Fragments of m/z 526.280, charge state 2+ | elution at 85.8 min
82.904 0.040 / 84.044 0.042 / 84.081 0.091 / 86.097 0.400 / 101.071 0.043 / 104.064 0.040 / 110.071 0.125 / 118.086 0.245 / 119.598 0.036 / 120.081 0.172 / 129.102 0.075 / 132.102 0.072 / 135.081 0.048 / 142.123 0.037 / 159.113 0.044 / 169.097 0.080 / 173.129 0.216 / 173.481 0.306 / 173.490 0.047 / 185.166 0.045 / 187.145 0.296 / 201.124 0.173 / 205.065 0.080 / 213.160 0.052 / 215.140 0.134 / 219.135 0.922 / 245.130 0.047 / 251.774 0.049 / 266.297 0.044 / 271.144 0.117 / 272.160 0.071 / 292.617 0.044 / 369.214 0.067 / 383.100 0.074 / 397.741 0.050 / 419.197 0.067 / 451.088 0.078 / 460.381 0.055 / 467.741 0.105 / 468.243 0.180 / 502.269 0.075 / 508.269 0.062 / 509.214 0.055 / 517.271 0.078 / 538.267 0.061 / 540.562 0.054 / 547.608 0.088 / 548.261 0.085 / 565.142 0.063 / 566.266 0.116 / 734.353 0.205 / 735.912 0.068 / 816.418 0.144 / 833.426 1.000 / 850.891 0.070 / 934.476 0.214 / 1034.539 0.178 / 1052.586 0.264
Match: TIGM(ox)FPAVTV
Confidence in the match: 99%
Modified residues: oxidation on M4
Molecular formula: C48H78N10O14S
Monoisotopic mass: 1050.5420 Da
Matched intensity: 57%
Bonds covered: 7 of 9
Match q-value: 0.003
Species: Homo sapiens
Observed mass: 1050.545 Da
Order not shown by the fragments: T1-I2, P6-A7
Ions assigned: 86.097 immonium L/I; 118.086 y1; 120.081 immonium F; 169.097 int(PA); 187.145 a2; 201.124 y2-H2O; 205.065 int(GM(ox)); 215.140 b2; 219.135 y2; 245.130 int(FP); 272.160 b3; 369.214 int(PAVT); 419.197 b4; 502.269 b5-CH4SO; 517.271 precursor-H2O(2+); 566.266 b5; 734.353 b7; 833.426 b8; 934.476 b9

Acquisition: The biological source of the sample is Homo sapiens. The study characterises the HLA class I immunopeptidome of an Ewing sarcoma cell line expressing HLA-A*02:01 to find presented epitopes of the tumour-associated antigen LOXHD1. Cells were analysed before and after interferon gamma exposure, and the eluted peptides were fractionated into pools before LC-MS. Conditions of this sample: run type: fraction series; strain: SK-N-MC expressing HLA-A*02:01; material: cells; health: Ewing sarcoma; treatment: untreated; extract: HLA class I peptides (bb7.2 immunoprecipitation); fraction: 2. The analysis was done without digesting the sample with a protease. What were the spectra measured on? Orbitrap Fusion.